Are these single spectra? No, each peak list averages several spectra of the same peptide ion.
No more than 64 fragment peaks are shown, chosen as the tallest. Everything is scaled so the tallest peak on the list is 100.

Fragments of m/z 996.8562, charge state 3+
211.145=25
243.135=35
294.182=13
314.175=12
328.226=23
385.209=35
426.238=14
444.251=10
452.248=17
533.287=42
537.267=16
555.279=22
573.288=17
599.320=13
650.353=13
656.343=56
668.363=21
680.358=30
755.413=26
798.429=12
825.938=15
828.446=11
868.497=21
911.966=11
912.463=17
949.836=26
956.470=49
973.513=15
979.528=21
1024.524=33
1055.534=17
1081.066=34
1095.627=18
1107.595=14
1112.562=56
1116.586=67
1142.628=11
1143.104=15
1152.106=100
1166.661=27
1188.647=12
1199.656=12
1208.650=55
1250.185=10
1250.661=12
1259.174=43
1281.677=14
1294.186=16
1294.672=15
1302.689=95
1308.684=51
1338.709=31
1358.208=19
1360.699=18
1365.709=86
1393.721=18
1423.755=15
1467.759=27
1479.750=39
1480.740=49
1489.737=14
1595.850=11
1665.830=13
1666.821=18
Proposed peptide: AALESTLAAITESLKEGDAVQLVGFGTFK with a sodium ion in place of a proton (+21.982 Da) (unlocalised)
Certainty: very strong, 99%
Explained peaks: 243.135 internal LE, 294.182 y2, 314.175 internal ALE, 385.209 b4, 426.238 y8-17^2, 452.248 y4, 555.279 b6-18, 573.288 b6, 599.320 y5, 656.343 y6, 668.363 b7-18, 755.413 y7, 798.429 y15^2, 825.938 b16^2, 828.446 b9, 868.497 y8, 911.966 b18^2, 912.463 b18^2 13C, 979.528 y9-17, 1024.524 y19^2, 1081.066 y20^2, 1095.627 y10, 1107.595 y21-18^2, 1116.586 y21^2, 1143.104 y22-18^2, 1152.106 y22^2, 1166.661 y11, 1199.656 y23-18^2, 1208.650 y23^2, 1250.661 y24-17^2, 1259.174 y24^2, 1281.677 y12, 1294.186 y25-17^2, 1294.672 y25-17^2 13C, 1302.689 y25^2, 1338.709 y13, 1358.208 y26-18^2, 1393.721 b14, 1423.755 y27^2, 1467.759 y14, 1595.850 y15

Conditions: The material is from Escherichia coli. How were the ions fragmented? By HCD.